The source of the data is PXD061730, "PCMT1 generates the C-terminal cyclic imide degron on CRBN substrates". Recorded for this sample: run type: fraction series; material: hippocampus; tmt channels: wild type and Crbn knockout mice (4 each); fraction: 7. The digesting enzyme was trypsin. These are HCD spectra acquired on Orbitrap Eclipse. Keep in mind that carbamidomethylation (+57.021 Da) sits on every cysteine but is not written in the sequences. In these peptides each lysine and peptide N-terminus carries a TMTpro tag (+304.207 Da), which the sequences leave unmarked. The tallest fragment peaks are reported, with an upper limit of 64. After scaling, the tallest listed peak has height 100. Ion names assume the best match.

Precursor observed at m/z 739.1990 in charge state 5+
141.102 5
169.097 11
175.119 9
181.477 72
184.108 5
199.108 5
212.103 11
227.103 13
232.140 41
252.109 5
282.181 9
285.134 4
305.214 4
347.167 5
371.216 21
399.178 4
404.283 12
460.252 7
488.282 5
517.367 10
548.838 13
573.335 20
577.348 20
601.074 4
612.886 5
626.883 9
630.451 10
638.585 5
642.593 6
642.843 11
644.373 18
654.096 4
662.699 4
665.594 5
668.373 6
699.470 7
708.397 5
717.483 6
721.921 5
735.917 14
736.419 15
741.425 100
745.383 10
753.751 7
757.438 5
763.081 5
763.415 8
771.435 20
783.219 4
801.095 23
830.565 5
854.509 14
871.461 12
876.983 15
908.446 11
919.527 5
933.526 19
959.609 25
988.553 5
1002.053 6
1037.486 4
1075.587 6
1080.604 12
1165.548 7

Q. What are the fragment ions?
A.
mz,ion
741.425,y_7
232.140,y_2
959.609,b_6
801.095,b_18+++
371.216,y_7++
771.435,b_11++
573.335,y_5
577.348,b_8++
933.526,b_14++
644.373,y_6
736.419,b_10++ iso1
876.983,b_13++
854.509,y_8
735.917,b_10++
548.838,b_7++
227.103,PE internal
1080.604,y_10
404.283,b_1
871.461,b_20+++
212.103,PN internal
169.097,AP internal
517.367,b_2
630.451,b_3
282.181,IPA internal
175.119,y_1
626.883,b_9++
763.415,b_17+++ iso1
460.252,y_4
699.470,b_4-H2O
717.483,b_4
1075.587,b_16++
668.373,b_15+++
1002.053,b_15++
252.109,HN internal
830.565,b_5
347.167,y_3
141.102,AP-CO internal
763.081,b_17+++
184.108,PN-CO internal
199.108,PE-CO internal
305.214,whole tag
285.134,HF internal
399.178,FHN internal

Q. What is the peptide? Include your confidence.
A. {"VLLSLEHGVW[Dioxidation]APNLHFHNPNPEIPALLDGR": "90%"}

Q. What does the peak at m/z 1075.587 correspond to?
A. m/z 1075.587 is labelled b_16++, which refers to the first 16 residues (VLLSLEHGVWAPNLHF), charge 2+.

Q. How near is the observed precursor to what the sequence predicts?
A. The calculated m/z is 739.1992, so the error is -0.2 ppm.

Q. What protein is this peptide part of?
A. Fatty acid synthase (Fasn, P19096, Mus musculus), residues 344 to 373.

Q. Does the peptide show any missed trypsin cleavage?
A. None were missed.